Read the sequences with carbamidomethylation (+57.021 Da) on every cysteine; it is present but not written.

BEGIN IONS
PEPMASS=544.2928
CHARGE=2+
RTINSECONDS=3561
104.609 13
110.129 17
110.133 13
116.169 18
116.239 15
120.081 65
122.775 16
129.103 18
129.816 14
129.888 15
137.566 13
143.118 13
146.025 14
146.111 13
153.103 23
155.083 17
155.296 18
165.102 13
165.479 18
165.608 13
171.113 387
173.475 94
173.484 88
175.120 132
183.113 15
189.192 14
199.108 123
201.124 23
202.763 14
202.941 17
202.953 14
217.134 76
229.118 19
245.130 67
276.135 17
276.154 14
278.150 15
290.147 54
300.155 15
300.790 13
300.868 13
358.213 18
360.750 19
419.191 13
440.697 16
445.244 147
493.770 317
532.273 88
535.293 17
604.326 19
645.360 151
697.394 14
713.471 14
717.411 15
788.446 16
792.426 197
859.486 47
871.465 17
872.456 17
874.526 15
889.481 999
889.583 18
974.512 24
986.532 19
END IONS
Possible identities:
1) TPPFLIEDR (confidence 99%)
Mods: none
Chemical formula: C50H78N12O15
Theoretical neutral mass: 1086.5710 Da
Precursor mass error: +0.1 ppm
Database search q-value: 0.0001
Species: Nitratidesulfovibrio vulgaris
Explained peaks: 120.081 [immonium F], 171.113 [a2], 175.120 [y1], 199.108 [b2], 217.134 [int(PF-CO)], 245.130 [int(PF)], 278.150 [b3-H2O], 290.147 [y2], 358.213 [int(PFL)], 419.191 [y3], 445.244 [y7^2+], 493.770 [y8^2+], 532.273 [y4], 535.293 [parent-H2O^2+], 645.360 [y5], 697.394 [int(PPFLIE)], 792.426 [y6], 871.465 [y7-H2O], 872.456 [y7-NH3], 889.481 [y7], 986.532 [y8]

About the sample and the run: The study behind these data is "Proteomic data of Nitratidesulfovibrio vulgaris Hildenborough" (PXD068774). This one is from Nitratidesulfovibrio vulgaris str. Hildenborough. Experimental condition: strain: Hildenborough DSM 644; material: whole cell pellet; treatment: no sulfamethoxazole; dose: 0 µM; medium: hydrogen, acetate, sulfate; time: day 31, late stationary phase; extract: tryptic digest of crude extract. Enzymatic digestion was performed using trypsin. Data were collected with HCD fragmentation on Orbitrap Fusion.